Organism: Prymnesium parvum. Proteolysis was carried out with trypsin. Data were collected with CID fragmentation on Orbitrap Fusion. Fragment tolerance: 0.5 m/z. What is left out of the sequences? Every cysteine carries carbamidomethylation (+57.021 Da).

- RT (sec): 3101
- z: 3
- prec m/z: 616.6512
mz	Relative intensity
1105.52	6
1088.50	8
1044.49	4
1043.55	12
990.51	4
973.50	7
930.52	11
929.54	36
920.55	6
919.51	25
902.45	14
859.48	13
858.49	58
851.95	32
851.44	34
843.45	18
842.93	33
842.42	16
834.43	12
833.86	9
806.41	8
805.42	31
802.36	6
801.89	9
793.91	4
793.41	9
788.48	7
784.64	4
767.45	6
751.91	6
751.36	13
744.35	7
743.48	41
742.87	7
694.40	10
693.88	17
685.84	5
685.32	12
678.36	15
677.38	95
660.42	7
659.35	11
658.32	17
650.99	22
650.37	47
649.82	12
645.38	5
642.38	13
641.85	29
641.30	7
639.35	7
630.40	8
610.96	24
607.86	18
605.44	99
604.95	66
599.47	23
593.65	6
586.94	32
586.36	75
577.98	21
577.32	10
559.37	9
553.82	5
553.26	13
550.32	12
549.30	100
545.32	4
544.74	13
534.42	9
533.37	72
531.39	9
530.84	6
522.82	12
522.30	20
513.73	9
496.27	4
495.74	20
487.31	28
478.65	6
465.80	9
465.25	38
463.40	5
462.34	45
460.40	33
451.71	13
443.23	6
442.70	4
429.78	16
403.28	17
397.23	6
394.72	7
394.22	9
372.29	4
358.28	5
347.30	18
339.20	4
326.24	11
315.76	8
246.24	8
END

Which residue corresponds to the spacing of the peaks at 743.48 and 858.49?
Taking the difference yields 115.01, in agreement with aspartate (D), residue mass 115.03.

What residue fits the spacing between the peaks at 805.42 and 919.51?
For a gap of 114.09, the match is asparagine (N), with residue mass 114.04.

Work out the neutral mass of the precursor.
That works out to 1846.932 Da: (m/z − 1.00728) × 3.

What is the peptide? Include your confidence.
KGLYAPIDANQQSDTVK
ID confidence: 0.99

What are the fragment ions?
246.24,y2
315.76,b6^2
339.20,y6^2
347.30,y3
372.29,b7^2
403.28,y7^2
429.78,b8^2
460.40,y8^2
462.34,b4 or y4
465.25,b9^2
495.74,y9^2
522.30,b10^2
533.37,b5
534.42,b5 iso1
549.30,y5
550.32,y5 iso1
553.26,y10^2
577.32,b11-H2O^2
586.36,b11^2
610.96,precursor-H2O^3
630.40,b6
650.37,b12^2
658.32,y12^2
677.38,y6
678.36,y6 iso1
693.88,y13^2 or b13^2
743.48,b7
744.35,b7 iso1
751.36,b14^2
788.48,y7-NH3
801.89,b15^2
805.42,y7
806.41,y7 iso1
842.42,b16-H2O^2
851.44,b16^2
858.49,b8
859.48,b8 iso1
902.45,y8-NH3
919.51,y8
920.55,y8 iso1
929.54,b9
930.52,b9 iso1
973.50,y9-NH3
990.51,y9
1043.55,b10
1044.49,b10 iso1
1088.50,y10-NH3
1105.52,y10

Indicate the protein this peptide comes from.
Adenylate kinase active site lid domain-containing protein (AB1Y20_012175, A0AB34IQF8), residues 204 to 220.

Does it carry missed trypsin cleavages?
1, after K1.

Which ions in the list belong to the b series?
b5, b6, b7, b8, b9, b10, b11, b12, b14, b15 and b16.